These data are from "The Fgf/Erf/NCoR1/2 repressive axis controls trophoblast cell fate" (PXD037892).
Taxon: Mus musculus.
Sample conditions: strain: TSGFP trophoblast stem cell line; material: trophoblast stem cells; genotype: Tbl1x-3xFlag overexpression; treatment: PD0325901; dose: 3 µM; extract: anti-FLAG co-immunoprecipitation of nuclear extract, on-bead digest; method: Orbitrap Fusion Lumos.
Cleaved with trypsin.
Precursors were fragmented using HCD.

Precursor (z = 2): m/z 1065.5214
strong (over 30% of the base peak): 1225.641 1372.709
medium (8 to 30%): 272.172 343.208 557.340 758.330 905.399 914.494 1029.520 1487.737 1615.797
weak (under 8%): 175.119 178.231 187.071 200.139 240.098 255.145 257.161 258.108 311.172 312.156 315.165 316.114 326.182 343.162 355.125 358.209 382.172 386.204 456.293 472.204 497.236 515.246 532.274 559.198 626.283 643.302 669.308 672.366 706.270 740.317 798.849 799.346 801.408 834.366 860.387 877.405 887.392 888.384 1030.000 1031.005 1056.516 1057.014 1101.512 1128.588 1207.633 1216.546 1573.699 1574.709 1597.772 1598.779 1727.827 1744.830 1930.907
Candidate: AKGEEQDFPVDLEDTIAPR
Estimated probability: 99%
Mods: none | Mass error: +0.3 ppm | Share of listed intensity explained: 91% | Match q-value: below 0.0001 | Protein match: DNA topoisomerase 2-alpha (Top2a, Q01320) | Organism: Mus musculus | Measured neutral mass: 2129.028 Da | Stretches of unproven order: none
Annotation:
y1 175.119
GE internal 187.071
b2 200.139
EQ-H2O internal 240.098
y2-NH3 255.145
b3 257.161
EQ internal 258.108
y2 272.172
PVD internal 312.156
KGE internal 315.165
GEE internal 316.114
y3-NH3 326.182
y3 343.208
a4 358.209
b4 386.204
y4 456.293
b5-H2O 497.236
b5 515.246
y5 557.340
b6-NH3 626.283
b6 643.302
PVDLED internal 669.308
y6 672.366
b7-H2O 740.317
b7 758.330
y7 801.408
a8 877.405
b8-H2O 887.392
b8 905.399
y8 914.494
y9 1029.520
y18 2+ 1030.000
p-H2O 2+ 1056.516
p-NH3 2+ 1057.014
b10 1101.512
y10 1128.588
y11-H2O 1207.633
b11 1216.546
y11 1225.641
y12 1372.709
y13 1487.737
b14 1573.699
b14 iso1 1574.709
y14-H2O 1597.772
y14-NH3 1598.779
y14 1615.797
y15 1744.830
y17 1930.907